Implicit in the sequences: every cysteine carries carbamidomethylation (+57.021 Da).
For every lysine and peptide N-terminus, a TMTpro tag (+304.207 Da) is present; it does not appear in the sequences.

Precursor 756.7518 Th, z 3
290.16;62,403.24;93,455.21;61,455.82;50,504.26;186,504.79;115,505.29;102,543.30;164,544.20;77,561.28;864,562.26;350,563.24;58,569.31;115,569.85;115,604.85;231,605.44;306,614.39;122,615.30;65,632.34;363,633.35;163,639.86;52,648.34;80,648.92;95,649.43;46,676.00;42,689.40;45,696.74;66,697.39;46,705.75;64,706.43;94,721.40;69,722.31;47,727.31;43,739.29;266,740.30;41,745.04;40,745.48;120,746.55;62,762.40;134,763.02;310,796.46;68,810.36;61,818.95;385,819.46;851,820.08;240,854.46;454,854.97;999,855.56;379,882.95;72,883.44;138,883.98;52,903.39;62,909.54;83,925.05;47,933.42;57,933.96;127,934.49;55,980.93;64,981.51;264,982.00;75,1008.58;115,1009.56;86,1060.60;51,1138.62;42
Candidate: GSLSFLVEASDLLAGTLDR, probability 99%
Elemental formula: C94[13C]7H167N23[15N]2O33; Calculated monoisotopic mass: 2267.2334 Da; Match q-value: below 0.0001; Neutral mass: 2267.234 Da; Order not shown by the fragments: G1-F5, D11-L12, D18-R19
Explained peaks: {"290.16": "y2", "403.24": "y3", "504.26": "y4", "504.79": "b7 2+", "543.30": "y5-H2O", "544.20": "y5-H2O M+1", "561.28": "y5", "569.31": "b8 2+", "604.85": "b9 2+", "614.39": "y6-H2O", "632.34": "y6", "633.35": "y6 M+1", "648.34": "b10 2+", "745.48": "y7", "746.55": "y7 M+1", "762.40": "b12 2+", "796.46": "b5", "819.46": "b13 2+", "854.97": "b14 2+", "883.44": "b15 2+", "909.54": "b6", "933.96": "b16 2+", "981.51": "b17-H2O 2+ or b17-NH3 2+", "1008.58": "b7", "1009.56": "b7 M+1", "1060.60": "y10"}

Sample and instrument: The sample was obtained from Streptomyces formicae. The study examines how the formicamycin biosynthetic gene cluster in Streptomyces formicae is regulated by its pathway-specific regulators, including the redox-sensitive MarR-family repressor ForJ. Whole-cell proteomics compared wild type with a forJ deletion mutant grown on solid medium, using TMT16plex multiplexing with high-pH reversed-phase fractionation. Conditions of this sample: material: whole-cell biomass; medium: SFM agar; time: 5 days growth. Proteins were digested with trypsin. The measurements used Orbitrap Eclipse as the mass spectrometer and CID for fragmentation. The fragment scans are low resolution (about ±0.5 m/z).